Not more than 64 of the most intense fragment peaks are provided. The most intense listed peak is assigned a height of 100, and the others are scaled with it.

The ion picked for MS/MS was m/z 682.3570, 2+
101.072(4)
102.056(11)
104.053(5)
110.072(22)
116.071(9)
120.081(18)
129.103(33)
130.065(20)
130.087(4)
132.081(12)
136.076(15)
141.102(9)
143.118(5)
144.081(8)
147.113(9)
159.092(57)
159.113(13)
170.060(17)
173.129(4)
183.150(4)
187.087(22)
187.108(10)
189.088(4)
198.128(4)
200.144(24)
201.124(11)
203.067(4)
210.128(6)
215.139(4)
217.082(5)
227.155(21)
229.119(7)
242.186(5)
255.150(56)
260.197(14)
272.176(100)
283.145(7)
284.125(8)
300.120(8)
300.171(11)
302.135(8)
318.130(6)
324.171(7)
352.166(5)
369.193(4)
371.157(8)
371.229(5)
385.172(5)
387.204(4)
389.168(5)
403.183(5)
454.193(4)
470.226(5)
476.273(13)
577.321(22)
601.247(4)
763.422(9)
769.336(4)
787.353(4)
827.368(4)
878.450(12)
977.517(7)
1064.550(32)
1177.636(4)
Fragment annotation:
imm E 102.056
y1-18 129.103
y1-17 130.087
y1 147.113
imm W 159.092
y2-18 242.186
y2 260.197
a2 272.176
internal-SVD-18 284.125
internal-TSE-18 300.120
b2 300.171
internal-SVD 302.135
internal-TSE 318.130
b3-18 369.193
y3-18 371.229
b3 387.204
internal-SVDS 389.168
internal-DSVT 403.183
y4 476.273
y5 577.321
y7 763.422
y8 878.450
y9 977.517
y10 1064.550
y11 1177.636
Interpretation: WISVDSVTSEIK
Confidence: 90%
Modified residues: none | Calculated monoisotopic mass: 1362.7031 Da | Precursor mass error: -2.7 ppm | Bond coverage: 9 of 11 | Protein match: Desmoglein-2 (DSG2, Q14126) | Precursor neutral mass: 1362.699 Da | Residues the ladder does not order: S6-V7, S9-E10

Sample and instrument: The sample under study is from Homo sapiens. Sample conditions: strain: EBV-transformed B-lymphoblastoid cell line; material: cells; medium: RPMI with 10% fetal calf serum; extract: HLA-DQ bound peptides, anti-DQ affinity purification and acid elution; method: nano-LC C18, Q Exactive data-dependent acquisition, positive mode. Precursors were fragmented using HCD.